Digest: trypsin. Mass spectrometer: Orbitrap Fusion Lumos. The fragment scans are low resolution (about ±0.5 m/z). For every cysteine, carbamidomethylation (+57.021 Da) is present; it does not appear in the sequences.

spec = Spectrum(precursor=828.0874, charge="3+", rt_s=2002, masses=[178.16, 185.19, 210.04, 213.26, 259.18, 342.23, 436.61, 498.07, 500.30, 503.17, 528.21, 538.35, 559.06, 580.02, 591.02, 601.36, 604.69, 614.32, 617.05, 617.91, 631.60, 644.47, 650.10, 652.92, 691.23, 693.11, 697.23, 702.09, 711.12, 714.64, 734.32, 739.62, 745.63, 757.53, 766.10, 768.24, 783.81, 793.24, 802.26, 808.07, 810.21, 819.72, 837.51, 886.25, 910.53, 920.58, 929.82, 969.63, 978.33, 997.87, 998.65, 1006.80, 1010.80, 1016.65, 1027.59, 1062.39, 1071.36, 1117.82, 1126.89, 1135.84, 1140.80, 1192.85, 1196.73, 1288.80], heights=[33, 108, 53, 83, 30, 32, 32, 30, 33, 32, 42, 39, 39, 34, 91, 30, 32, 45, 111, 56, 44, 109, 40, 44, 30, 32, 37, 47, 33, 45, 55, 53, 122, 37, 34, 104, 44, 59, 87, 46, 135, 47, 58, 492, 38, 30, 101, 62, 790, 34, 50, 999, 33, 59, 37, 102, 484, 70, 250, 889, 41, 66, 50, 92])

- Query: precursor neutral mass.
  2481.240 Da. Working: subtract the proton mass 1.00728 from the m/z, then multiply by 3.

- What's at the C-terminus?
  Arginine (R).

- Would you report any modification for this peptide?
  Modifications to report: none.

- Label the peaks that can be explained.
  y11^2+ (644.47), y12^2+ (702.09), y13^2+ (745.63), y14^2+ (802.26), y15^2+ (837.51), y16^2+ (886.25), y16^3+ (591.02), y17^2+ (929.82), y18^2+ (978.33), y19^2+ (1006.80), y20^2+ (1071.36), y21^2+ (1135.84), b2 (213.26), b3 (342.23), b5 (528.21), y9-H2O (1027.59), a2 (185.19), y21-H2O^2+ or y21-NH3^2+ (1126.89)

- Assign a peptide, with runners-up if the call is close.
  VIEEGPSPALSDELREQIGESAR
Confidence in the match: 99%

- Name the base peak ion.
  m/z 1006.80 is assigned as y19^2+, that is, the last 19 residues (GPSPALSDELREQIGESAR), charge 2+.